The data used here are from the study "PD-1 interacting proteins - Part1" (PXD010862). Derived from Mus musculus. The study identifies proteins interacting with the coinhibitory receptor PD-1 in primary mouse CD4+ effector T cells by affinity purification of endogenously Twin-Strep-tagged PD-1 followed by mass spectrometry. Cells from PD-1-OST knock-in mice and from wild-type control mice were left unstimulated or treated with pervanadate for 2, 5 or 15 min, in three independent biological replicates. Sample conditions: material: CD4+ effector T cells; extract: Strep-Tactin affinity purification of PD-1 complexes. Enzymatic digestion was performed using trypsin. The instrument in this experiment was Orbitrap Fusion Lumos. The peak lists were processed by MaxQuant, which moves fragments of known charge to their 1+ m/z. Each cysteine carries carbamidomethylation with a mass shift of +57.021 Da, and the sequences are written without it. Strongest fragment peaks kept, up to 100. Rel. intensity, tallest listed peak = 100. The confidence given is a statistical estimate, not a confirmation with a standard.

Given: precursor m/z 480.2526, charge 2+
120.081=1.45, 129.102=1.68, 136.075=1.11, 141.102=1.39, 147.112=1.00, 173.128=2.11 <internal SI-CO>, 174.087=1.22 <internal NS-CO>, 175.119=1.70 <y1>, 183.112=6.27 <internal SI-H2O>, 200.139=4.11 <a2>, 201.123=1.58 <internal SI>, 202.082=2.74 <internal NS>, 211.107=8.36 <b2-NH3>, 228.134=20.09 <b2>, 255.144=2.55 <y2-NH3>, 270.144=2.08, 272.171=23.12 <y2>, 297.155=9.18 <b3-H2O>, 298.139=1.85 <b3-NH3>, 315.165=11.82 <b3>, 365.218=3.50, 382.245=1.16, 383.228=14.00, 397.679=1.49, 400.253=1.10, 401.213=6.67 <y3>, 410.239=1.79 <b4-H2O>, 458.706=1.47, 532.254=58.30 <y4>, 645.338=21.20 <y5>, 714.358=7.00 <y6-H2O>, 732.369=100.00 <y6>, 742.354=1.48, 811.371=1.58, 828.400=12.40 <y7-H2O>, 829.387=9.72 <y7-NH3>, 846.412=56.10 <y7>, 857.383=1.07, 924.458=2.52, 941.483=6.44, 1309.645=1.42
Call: INSIMEPR (99%)
PTMs: none
Precursor mass error: +0.0 ppm
Cleavages seen: 7 of 7
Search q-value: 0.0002
Species: Mus musculus